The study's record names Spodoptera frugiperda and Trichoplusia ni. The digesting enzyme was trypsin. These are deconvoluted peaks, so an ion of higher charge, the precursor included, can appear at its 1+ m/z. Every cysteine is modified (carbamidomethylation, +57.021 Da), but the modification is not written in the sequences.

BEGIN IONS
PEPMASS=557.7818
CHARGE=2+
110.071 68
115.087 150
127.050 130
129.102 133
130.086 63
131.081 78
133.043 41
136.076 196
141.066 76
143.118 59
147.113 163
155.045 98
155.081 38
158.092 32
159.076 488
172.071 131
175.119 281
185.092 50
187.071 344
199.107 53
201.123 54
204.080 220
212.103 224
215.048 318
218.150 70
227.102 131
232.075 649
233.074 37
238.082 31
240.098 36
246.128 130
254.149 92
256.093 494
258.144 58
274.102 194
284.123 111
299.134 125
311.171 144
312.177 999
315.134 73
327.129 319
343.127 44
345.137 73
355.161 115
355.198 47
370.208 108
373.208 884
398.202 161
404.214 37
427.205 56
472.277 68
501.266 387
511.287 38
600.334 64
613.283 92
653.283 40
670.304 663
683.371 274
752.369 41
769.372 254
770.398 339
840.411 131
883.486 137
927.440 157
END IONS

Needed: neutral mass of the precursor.
1113.549 Da = 2 × (m/z − 1.00728).

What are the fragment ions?
147.113 y1+ +K
373.208 y3+ +PE
472.277 y4+ +V
683.371 y6+ +PN
770.398 y7+ +S
883.486 y8+ +I
232.075 b2+ +AC
129.102 y1-H2O+
130.086 y1-NH3+
258.144 y2-H2O+
355.198 y3-H2O+
204.080 a2+
299.134 internal SPN
311.171 internal PNV
398.202 internal SPNV
133.043 C(cam) immonium

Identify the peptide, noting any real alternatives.
ACISPNVPEK [99%]